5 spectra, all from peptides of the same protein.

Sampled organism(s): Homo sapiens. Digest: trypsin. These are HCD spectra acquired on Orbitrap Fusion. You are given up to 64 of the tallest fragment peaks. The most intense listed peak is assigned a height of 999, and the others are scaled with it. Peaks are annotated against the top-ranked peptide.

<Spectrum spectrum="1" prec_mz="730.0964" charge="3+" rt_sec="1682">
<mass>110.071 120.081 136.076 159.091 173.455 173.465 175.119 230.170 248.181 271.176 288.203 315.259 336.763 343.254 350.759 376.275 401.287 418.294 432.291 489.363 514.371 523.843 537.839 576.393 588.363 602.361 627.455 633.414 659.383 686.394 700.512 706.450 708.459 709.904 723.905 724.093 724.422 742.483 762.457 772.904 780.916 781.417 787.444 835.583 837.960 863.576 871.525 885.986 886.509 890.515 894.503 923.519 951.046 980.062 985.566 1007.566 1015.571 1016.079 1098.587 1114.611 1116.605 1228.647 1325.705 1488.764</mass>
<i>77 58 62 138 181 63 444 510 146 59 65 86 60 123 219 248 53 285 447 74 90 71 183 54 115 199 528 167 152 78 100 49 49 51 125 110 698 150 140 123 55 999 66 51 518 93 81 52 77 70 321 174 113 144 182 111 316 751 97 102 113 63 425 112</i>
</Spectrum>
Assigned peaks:
m/z 175.119: y1
m/z 288.203: y2
m/z 401.287: y3
m/z 514.371: y4
m/z 627.455: y5
m/z 742.483: y6
m/z 871.525: y7
m/z 985.566: y8
m/z 1114.611: y9
m/z 1228.647: y10
m/z 1325.705: y11
m/z 1488.764: y12
m/z 923.519: y13(2+)
m/z 343.254: b1
m/z 700.512: b2
m/z 350.759: b2(2+)
m/z 863.576: b3
m/z 432.291: b3(2+)
m/z 537.839: b5(2+)
m/z 602.361: b6(2+)
m/z 659.383: b7(2+)
m/z 723.905: b8(2+)
m/z 781.417: b9(2+)
m/z 837.960: b10(2+)
m/z 894.503: b11(2+)
m/z 951.046: b12(2+)
m/z 271.176: y2-17
m/z 772.904: b9-17(2+)
m/z 885.986: b11-17(2+)
m/z 315.259: a1
m/z 835.583: a3
m/z 724.093: p-18(3+)
m/z 724.422: p-17(3+)
m/z 136.076: Imm-Y
m/z 230.170: whole tag
Likeliest peptide: (tmt)-LK(tmt)YPNENEDILLLR
Estimated confidence: high, 99%
Also possible: none in contention

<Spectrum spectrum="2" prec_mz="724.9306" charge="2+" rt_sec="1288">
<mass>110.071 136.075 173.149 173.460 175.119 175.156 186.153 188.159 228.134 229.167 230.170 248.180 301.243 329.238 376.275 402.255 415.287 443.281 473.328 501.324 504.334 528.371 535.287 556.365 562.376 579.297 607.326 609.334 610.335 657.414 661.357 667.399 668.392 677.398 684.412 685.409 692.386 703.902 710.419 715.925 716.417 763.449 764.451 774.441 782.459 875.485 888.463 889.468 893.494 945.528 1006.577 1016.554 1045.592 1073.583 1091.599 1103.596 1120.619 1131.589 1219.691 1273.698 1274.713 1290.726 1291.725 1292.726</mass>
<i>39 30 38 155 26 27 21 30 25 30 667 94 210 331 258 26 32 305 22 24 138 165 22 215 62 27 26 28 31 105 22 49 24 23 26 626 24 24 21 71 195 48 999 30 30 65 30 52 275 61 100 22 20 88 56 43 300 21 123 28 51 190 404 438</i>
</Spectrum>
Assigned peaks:
m/z 376.275: y1
m/z 504.334: y2
m/z 667.399: y3
m/z 764.451: y4
m/z 893.494: y5
m/z 1006.577: y6
m/z 1120.619: y7
m/z 329.238: b1
m/z 443.281: b2
m/z 556.365: b3
m/z 685.409: b4
m/z 782.459: b5
m/z 945.528: b6
m/z 1073.583: b7
m/z 875.485: y5-18
m/z 1103.596: y7-17
m/z 301.243: a1
m/z 415.287: a2
m/z 528.371: a3
m/z 657.414: a4
m/z 1045.592: a7
m/z 715.925: p-18(2+)
m/z 716.417: p-17(2+)
m/z 228.134: internal NI
m/z 136.075: Imm-Y
m/z 230.170: whole tag
Likeliest peptide: (tmt)-VNIEPYQK(tmt)
Estimated confidence: high, 99%
Also possible: none in contention

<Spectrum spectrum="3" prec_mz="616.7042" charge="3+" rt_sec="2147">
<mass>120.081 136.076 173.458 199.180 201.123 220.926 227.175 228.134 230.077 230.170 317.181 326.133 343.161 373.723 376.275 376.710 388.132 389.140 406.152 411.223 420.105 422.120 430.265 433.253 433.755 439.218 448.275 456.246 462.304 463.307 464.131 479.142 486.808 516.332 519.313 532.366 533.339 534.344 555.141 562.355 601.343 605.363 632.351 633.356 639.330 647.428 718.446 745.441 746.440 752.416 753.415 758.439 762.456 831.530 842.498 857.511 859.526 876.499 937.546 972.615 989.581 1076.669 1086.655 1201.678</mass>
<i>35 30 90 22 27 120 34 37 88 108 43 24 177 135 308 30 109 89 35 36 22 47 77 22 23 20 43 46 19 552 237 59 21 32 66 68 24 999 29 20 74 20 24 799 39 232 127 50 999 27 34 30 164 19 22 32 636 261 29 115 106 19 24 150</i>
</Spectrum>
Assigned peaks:
m/z 376.275: y1
m/z 463.307: y2
m/z 534.344: y3
m/z 647.428: y4
m/z 762.456: y5
m/z 876.499: y6
m/z 989.581: y7
m/z 448.275: b2
m/z 519.313: b3
m/z 633.356: b4
m/z 746.440: b5
m/z 859.526: b6
m/z 972.615: b7
m/z 1086.655: b8
m/z 1201.678: b9
m/z 516.332: y3-18
m/z 430.265: b2-18
m/z 842.498: b6-17
m/z 605.363: a4
m/z 718.446: a5
m/z 831.530: a6
m/z 199.180: internal IL-28
m/z 227.175: internal IL
m/z 228.134: internal NI
m/z 230.077: internal ND
m/z 343.161: internal LND
m/z 456.246: internal LLND
m/z 120.081: Imm-F
m/z 230.170: whole tag
Likeliest peptide: (tmt)-AFANILLNDIASK(tmt)
Estimated confidence: high, 99%
Also possible: none in contention

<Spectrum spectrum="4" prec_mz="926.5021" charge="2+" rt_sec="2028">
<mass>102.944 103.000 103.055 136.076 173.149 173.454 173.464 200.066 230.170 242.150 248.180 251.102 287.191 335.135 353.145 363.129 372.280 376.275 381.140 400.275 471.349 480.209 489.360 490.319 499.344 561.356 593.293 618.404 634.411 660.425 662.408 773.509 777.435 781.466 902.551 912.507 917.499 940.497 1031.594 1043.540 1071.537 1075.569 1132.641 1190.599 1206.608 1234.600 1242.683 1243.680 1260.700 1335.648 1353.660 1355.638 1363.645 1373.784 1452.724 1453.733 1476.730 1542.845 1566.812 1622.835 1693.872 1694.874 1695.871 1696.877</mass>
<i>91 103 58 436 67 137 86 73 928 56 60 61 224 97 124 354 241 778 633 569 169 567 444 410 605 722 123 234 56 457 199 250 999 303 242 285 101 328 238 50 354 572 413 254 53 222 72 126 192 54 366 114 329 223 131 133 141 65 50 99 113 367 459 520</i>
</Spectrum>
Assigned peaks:
m/z 376.275: y1
m/z 489.360: y2
m/z 618.404: y3
m/z 781.466: y4
m/z 912.507: y5
m/z 1075.569: y6
m/z 1190.599: y7
m/z 1353.660: y8
m/z 1452.724: y9
m/z 287.191: b1
m/z 400.275: b2
m/z 499.344: b3
m/z 662.408: b4
m/z 777.435: b5
m/z 940.497: b6
m/z 1071.537: b7
m/z 1234.600: b8
m/z 1363.645: b9
m/z 1476.730: b10
m/z 1335.648: y8-18
m/z 372.280: a2
m/z 471.349: a3
m/z 634.411: a4
m/z 1043.540: a7
m/z 1206.608: a8
m/z 917.499: p-18(2+)
m/z 136.076: Imm-Y
m/z 230.170: whole tag
m/z 1453.733: y9 iso1
Likeliest peptide: (tmt)-GLVYDYMYELK(tmt)
Estimated confidence: high, 99%
Also possible: none in contention

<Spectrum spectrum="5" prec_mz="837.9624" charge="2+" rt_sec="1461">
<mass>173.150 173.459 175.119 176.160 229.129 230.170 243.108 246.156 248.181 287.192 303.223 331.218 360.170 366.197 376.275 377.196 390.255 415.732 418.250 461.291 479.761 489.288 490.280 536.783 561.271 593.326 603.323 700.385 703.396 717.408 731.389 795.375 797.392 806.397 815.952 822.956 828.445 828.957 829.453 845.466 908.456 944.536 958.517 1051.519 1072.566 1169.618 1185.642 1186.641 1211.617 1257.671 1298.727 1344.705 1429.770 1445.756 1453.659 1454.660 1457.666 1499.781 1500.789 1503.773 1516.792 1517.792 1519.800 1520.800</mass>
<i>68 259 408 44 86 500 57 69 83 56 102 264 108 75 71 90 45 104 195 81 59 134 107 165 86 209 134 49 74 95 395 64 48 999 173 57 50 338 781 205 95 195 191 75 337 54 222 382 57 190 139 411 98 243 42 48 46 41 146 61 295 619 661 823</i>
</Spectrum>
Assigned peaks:
m/z 175.119: y1
m/z 246.156: y2
m/z 377.196: y3
m/z 490.280: y4
m/z 717.408: y6
m/z 845.466: y7
m/z 944.536: y8
m/z 1186.641: y10
m/z 1257.671: y11
m/z 1344.705: y12
m/z 331.218: b1
m/z 418.250: b2
m/z 489.288: b3
m/z 731.389: b5
m/z 958.517: b7
m/z 1072.566: b8
m/z 1185.642: b9
m/z 1298.727: b10
m/z 1429.770: b11
m/z 229.129: y2-17
m/z 360.170: y3-17
m/z 700.385: y6-17
m/z 828.445: y7-17
m/z 1169.618: y10-17
m/z 303.223: a1
m/z 390.255: a2
m/z 461.291: a3
m/z 703.396: a5
m/z 828.957: p-18(2+)
m/z 829.453: p-17(2+)
m/z 243.108: internal NQ
m/z 230.170: whole tag
Likeliest peptide: (tmt)-TSANQVQNIIMAR
Estimated confidence: high, 99%
Also possible: none in contention

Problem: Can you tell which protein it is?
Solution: Dynein axonemal heavy chain 12 (DNAH12, Q6ZR08).